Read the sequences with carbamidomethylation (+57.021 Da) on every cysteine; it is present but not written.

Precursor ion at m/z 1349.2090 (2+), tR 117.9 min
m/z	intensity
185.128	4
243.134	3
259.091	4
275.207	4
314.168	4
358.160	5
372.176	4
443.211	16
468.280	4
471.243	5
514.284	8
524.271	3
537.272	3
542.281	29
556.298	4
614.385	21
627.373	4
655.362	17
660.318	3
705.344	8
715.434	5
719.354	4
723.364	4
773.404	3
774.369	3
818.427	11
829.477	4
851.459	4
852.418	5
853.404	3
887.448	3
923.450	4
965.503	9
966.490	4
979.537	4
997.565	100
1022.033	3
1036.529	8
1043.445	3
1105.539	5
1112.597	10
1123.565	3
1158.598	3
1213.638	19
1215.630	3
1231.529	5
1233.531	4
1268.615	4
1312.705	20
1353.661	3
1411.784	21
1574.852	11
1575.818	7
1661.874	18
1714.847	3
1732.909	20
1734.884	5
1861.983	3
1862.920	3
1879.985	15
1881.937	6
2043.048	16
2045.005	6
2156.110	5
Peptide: ALEEVIYFASYVVTDPANTPLEKK 0.99
PTMs: none
Elemental formula: C125H193N27O39
Precursor mass error: +3.2 ppm
From protein: DNA-directed RNA polymerase subunit beta' (rpoC, A0ABM5M3F4)
Position in protein: 124-147
Species: Bacillus atrophaeus
Residues the ladder does not order: A1-L2, P16-A17, P20-E22
Peak annotations: 185.128: b2+; 243.134: int(LE); 259.091: int(EE); 275.207: y2+; 314.168: b3+; 358.160: int(EEV); 372.176: int(LEE); 443.211: b4+; 468.280: int(PLEK); 471.243: int(LEEV); 514.284: a5+; 524.271: b5-H2O+; 542.281: b5+; 614.385: y5+; 627.373: a6+; 655.362: b6+; 715.434: y6+; 818.427: b7+; 829.477: y7+; 965.503: b8+; 997.565: y9+; 1022.033: y18++; 1036.529: b9+; 1105.539: b10-H2O+; 1112.597: y10+; 1123.565: b10+; 1213.638: y11+; 1268.615: b11-H2O+; 1312.705: y12+; 1411.784: y13+; 1574.852: y14+; 1661.874: y15+; 1732.909: y16+; 1861.983: y17-H2O+; 1862.920: y17-NH3+; 1879.985: y17+; 2043.048: y18+; 2156.110: y19+

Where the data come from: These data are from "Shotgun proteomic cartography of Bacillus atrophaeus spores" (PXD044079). Sample source (organism): Bacillus atrophaeus ATCC 9372. Spore proteins briefly migrated on SDS-PAGE, excised as a single band, trypsin digested, and analysed by LC-MS/MS on a Q Exactive HF. Experimental condition: strain: ATCC 9372; material: spores; extract: SDS-PAGE single band, trypsin digest. The peptides come from proteins digested with trypsin. Spectrometer: Q Exactive HF.